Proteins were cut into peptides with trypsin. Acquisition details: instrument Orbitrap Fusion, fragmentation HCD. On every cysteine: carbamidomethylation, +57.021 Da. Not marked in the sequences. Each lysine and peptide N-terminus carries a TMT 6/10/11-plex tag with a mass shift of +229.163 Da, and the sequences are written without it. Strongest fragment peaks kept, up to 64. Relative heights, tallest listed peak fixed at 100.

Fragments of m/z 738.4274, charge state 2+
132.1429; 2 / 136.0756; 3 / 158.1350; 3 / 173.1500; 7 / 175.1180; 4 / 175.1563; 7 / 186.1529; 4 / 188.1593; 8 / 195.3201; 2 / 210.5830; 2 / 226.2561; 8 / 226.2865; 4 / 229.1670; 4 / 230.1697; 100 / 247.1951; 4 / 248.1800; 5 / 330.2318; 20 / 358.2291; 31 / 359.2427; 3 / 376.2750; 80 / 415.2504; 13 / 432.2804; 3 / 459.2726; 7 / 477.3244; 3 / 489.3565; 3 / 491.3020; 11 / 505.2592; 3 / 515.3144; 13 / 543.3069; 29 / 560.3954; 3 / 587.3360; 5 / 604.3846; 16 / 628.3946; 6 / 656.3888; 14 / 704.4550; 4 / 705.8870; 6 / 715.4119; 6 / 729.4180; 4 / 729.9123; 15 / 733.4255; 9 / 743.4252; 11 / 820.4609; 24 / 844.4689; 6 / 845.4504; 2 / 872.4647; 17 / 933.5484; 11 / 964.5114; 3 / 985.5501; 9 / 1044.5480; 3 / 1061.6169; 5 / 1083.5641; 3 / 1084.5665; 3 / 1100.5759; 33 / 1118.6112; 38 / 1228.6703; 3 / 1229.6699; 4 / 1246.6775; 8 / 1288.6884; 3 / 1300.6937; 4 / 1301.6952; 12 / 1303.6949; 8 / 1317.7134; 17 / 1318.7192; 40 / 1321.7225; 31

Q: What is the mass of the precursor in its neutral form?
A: 1474.840 Da, which is the difference m/z − 1.00728 multiplied by 2.

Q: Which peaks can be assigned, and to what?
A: cleaved tag (230.1697); a1 (330.2318); b1 (358.2291); y1 (376.2750); b2 (415.2504); y2 (491.3020); a3 (515.3144); b3 (543.3069); y3 (604.3846); a4 (628.3946); b4 (656.3888); y4-H2O (715.4119); precursor-H2O++ (729.4180); precursor-NH3++ (729.9123); y4 (733.4255); b5 (743.4252); y5 (820.4609); a6 (844.4689); b6 (872.4647); y6 (933.5484); b7 (985.5501); b8 (1100.5759); y8 (1118.6112)

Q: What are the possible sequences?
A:
#1 QGQLSELDK [secure, 99%]

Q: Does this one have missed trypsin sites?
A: No, none.

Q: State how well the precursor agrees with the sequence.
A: m/z (calc) = 738.4271; error = +0.4 ppm.

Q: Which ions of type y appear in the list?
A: y1, y2, y3, y4, y5, y6 and y8.